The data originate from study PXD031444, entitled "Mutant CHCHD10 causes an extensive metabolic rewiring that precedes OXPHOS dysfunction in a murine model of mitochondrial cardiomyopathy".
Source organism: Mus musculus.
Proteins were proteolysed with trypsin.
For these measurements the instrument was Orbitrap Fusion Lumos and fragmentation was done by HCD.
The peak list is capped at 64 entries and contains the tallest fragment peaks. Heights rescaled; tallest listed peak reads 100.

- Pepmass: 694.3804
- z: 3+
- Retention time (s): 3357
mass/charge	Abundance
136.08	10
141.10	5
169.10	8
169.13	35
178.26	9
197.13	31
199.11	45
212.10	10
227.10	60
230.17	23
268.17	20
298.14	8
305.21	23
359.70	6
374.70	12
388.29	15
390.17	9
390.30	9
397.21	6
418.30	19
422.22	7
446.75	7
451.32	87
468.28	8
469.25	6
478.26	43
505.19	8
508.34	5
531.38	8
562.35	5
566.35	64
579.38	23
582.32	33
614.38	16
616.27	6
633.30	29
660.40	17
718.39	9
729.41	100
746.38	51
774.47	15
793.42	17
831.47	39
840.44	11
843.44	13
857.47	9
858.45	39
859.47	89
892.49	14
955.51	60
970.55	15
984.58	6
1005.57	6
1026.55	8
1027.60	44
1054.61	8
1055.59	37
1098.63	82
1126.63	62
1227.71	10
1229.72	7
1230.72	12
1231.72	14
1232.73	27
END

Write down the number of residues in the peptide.
It has 15 residues.

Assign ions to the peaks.
451.32 y(1) +K(+304.21) | 566.35 y(2) +D | 729.41 y(3) +Y | 858.45 y(4) +E | 955.51 y(5) +P | 478.26 y(5)++ | 1026.55 y(6) +A | 633.30 b(5) | 746.38 b(6) +I | 859.47 b(7) +I | 1055.59 b(9) +PV | 1126.63 b(10) +A | 840.44 y(4)-H2O | 469.25 y(5)-H2O++ | 616.27 b(5)-NH3 | 718.39 a(6) | 831.47 a(7) | 1027.60 a(9) | 1098.63 a(10) | 141.10 internal-AP-CO | 169.10 internal-AP | 169.13 internal-PV-CO | 197.13 internal-PV | 199.11 internal-PE-CO | 227.10 internal-PE | 268.17 internal-PVA | 298.14 internal-APE | 390.17 internal-PEY | 397.21 internal-VAPE | 505.19 internal-PEYD | 136.08 imm. Y | 305.21 whole tag

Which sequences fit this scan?
FAREEIIPVAPEYDK(+304.21), probability 99%

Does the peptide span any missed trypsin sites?
Missed cleavage count: 1; located after R3.